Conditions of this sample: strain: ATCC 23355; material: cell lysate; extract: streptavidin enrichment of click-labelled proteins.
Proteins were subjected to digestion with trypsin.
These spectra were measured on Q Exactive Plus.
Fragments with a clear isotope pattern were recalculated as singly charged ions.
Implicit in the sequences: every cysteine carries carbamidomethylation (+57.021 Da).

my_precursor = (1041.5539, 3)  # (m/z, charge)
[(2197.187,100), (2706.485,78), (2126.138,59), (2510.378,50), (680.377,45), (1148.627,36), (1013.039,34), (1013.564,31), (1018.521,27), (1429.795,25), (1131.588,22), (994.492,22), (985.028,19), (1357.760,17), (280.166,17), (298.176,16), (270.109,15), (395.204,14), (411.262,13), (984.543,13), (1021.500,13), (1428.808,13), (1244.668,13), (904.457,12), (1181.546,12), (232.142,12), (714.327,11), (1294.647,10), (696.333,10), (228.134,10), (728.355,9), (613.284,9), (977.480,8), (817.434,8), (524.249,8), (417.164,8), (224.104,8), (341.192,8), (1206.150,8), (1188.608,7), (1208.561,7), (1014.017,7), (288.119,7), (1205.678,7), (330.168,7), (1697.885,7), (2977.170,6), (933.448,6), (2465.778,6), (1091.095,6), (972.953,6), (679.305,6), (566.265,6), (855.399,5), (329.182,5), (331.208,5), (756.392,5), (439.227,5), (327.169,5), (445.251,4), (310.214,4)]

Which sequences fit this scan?
ESAEPVTLVATGPQTNVALLLNSHPELHGK [very high]

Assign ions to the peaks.
228.134 = LN internal | 270.109 = b3-H2O | 280.166 = PVT-H2O internal | 288.119 = b3 | 298.176 = PVT internal | 327.169 = PQT internal | 329.182 = VATG internal | 341.192 = y3 | 411.262 = PVTL internal | 417.164 = b4 | 613.284 = b6 | 680.377 = y6 | 696.333 = b7-H2O | 714.327 = b7 | 817.434 = y7 | 904.457 = y8 | 984.543 = y18^2 | 1013.039 = y19^2 | 1018.521 = y9 | 1131.588 = y10 | 1148.627 = y22^2 | 1244.668 = y11 | 1357.760 = y12 | 1428.808 = y13 | 2126.138 = y20 | 2197.187 = y21 | 2510.378 = y24 | 2706.485 = y26